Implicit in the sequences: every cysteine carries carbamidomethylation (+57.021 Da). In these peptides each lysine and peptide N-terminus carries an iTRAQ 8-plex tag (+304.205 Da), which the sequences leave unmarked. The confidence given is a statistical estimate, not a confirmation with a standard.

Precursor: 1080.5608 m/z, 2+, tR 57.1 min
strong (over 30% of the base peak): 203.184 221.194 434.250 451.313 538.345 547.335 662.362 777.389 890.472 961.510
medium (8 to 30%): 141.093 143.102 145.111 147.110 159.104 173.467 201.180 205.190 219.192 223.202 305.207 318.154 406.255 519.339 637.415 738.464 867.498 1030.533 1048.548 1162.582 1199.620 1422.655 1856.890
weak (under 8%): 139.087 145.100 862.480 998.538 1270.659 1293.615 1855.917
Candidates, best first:
- EIDDLASNMETVSK [0.99]
Formula: C77[13C]14H154N22[15N]2O33S
Calculated monoisotopic mass: 2159.1241 Da
Mass error: -7.9 ppm
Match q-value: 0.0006
Specificity: one end was not made by the enzyme
Annotated peaks: 451.31: y1, 538.35: y2, 637.42: y3, 738.46: y4, 867.50: y5, 998.54: y6, 1199.62: y8, 1270.66: y9, 434.25: b1, 547.34: b2, 662.36: b3, 777.39: b4, 890.47: b5, 961.51: b6, 1048.55: b7, 1162.58: b8, 1293.62: b9, 1422.66: b10, 1030.53: b7-H2O, 406.26: a1, 519.34: a2, 862.48: a5

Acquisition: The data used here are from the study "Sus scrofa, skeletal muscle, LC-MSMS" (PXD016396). The sample originates from Sus scrofa domesticus. Sample details: run type: fraction series; strain: Duroc x Landrace x Large White crossbred; material: longissimus dorsi skeletal muscle; multiplexed diets: control (1.31% lysine), lysine deficiency (0.83% lysine), lysine rescue, pooled reference; fraction: 8. Digestion was done with trypsin. Note that the data were acquired on Orbitrap Fusion with HCD fragmentation.